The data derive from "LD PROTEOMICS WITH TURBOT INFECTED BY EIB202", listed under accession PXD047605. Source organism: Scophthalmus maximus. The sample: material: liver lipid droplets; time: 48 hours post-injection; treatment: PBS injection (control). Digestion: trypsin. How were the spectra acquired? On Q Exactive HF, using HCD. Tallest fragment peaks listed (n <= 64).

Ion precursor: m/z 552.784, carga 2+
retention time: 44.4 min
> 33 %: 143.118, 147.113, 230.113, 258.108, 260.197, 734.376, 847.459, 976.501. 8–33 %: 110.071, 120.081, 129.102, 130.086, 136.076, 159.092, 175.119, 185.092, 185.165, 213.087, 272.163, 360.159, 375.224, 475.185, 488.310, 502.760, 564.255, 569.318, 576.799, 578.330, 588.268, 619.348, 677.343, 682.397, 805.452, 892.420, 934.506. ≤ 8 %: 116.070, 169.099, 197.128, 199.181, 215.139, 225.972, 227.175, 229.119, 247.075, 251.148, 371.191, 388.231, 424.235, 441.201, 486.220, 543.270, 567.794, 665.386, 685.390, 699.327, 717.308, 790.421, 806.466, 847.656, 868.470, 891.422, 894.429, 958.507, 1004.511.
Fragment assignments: y_7 = 847.46, a_2 = 230.11, y_6 = 734.38, b_2 = 258.11, y_2 = 260.20, y_8 = 976.50, y_1 = 147.11, y_1-H2O = 129.10, y_5 = 619.35, int IDM = 360.16, int DMLD = 475.19, y_3 = 375.22, y_1-NH3 = 130.09, y_4 = 488.31, int ID = 229.12, b_3 = 371.19, b_4 = 486.22, int DM = 247.08, y_7^2 = 424.24
Leading candidate: (cam)-AEIDMLDIK (confidence 80%); alternatively AE(cam)IDMLDIK (confidence 5%)
Measured neutral mass: 1103.553 Da